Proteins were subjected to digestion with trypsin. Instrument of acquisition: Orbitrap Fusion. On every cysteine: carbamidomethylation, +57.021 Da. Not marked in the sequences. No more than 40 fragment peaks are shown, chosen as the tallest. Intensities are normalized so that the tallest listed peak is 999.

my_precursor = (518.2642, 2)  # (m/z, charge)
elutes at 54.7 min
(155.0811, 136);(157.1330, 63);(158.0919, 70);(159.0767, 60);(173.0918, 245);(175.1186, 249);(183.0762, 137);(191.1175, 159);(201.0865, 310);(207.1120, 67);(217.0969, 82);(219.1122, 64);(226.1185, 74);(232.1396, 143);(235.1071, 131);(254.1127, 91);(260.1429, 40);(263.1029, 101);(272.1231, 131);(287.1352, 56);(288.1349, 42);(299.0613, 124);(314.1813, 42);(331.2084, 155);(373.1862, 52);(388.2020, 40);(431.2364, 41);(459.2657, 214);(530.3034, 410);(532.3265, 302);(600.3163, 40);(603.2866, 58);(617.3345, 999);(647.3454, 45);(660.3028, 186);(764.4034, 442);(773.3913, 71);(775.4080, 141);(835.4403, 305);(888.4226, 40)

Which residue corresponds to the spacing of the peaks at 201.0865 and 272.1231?
The residue mass of alanine (A) is 71.0371, which matches the gap of 71.0366.

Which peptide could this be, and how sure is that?
EAAFSAQVGR [99%]

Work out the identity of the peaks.
158.0919 -> y1-NH3+; 159.0767 -> int(SA); 173.0918 -> a2+; 175.1186 -> y1+; 183.0762 -> b2-H2O+; 191.1175 -> int(AF-CO); 201.0865 -> b2+; 207.1120 -> int(FS-CO); 217.0969 -> int(FS-H2O); 219.1122 -> int(AF); 232.1396 -> y2+; 235.1071 -> int(FS); 254.1127 -> b3-H2O+; 272.1231 -> b3+; 287.1352 -> int(SAQ); 314.1813 -> y3-NH3+; 331.2084 -> y3+; 459.2657 -> y4+; 530.3034 -> y5+; 617.3345 -> y6+; 764.4034 -> y7+; 835.4403 -> y8+

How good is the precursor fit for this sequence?
The m/z calculates to 518.2645, so the error is -0.6 ppm.

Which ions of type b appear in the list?
b2 and b3.